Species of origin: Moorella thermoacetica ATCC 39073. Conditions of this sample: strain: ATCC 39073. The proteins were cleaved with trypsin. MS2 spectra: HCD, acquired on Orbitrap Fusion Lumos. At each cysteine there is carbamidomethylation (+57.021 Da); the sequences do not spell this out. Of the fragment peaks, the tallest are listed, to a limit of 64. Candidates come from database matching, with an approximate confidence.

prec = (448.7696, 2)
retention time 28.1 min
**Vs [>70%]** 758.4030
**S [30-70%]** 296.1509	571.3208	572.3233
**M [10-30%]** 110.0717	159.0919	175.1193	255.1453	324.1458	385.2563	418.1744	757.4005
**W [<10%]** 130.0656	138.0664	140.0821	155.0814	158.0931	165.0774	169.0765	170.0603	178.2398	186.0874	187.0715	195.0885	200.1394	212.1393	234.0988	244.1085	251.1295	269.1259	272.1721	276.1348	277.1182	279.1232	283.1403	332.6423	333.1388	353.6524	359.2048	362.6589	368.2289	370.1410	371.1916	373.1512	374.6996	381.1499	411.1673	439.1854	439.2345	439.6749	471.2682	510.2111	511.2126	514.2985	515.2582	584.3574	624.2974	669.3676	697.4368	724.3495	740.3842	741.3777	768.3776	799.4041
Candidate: QALLPAGAR (good, 90%)
Mass error: +0.8 ppm | Neutral mass: 895.525 Da | Order taken from the database: Q1-A2, P5-A8
What each peak is: 175.1193 y1, 471.2682 y5, 584.3574 y6, 697.4368 y7, 158.0931 y1-NH3
Looks chimeric with: HWGELPR, 2+, precursor 447.73. Ions: 272.1721 y2, 324.1458 b2, 385.2563 y3, 510.2111 b4, 514.2985 y4, 571.3208 y5, 757.4005 y6